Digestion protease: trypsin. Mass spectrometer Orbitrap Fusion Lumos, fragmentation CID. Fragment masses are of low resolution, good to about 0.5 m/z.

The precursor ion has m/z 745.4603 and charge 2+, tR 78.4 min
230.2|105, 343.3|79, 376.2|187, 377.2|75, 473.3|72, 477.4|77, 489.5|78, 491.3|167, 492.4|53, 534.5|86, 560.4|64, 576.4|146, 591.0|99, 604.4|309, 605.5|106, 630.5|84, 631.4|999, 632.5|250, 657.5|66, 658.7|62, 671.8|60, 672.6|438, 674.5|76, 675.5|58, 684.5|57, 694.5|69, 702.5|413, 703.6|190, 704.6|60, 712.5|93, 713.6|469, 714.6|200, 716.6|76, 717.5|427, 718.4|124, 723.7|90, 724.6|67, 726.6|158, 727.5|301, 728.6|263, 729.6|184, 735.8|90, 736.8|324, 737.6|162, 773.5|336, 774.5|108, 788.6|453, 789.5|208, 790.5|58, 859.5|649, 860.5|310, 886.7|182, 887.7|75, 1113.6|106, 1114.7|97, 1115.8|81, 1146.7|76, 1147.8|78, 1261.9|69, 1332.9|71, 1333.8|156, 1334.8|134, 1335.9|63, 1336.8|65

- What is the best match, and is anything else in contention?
  [TMT6plex]-FNLLAAPGTK[TMT6plex], confident, 99%

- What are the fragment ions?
  - 376.2: y1
- 377.2: b1
- 473.3: b2-H2O
- 477.4: y2
- 491.3: b2
- 492.4: b2 M+1
- 534.5: y3
- 576.4: a3
- 604.4: b3
- 605.5: b3 M+1
- 631.4: y4
- 632.5: y4 M+1
- 684.5: y5-H2O
- 702.5: y5
- 703.6: y5 M+1
- 717.5: b4
- 718.4: b4 M+1
- 736.8: p-H2O++
- 773.5: y6
- 774.5: y6 M+1
- 788.6: b5
- 789.5: b5 M+1
- 859.5: b6
- 860.5: b6 M+1
- 886.7: y7
- 887.7: y7 M+1
- 1113.6: y9

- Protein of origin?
  DNA-directed RNA polymerase subunit beta' (rpoC2, Q31N15), residues 572 to 581; the same sequence is also encoded elsewhere (other genes: 1).

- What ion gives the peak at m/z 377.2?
  m/z 377.2 is assigned as b1, that is, the first residue (F), charge 1+.

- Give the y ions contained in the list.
  y1, y2, y3, y4, y5, y6, y7 and y9.

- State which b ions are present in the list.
  b1, b2, b3, b4, b5 and b6.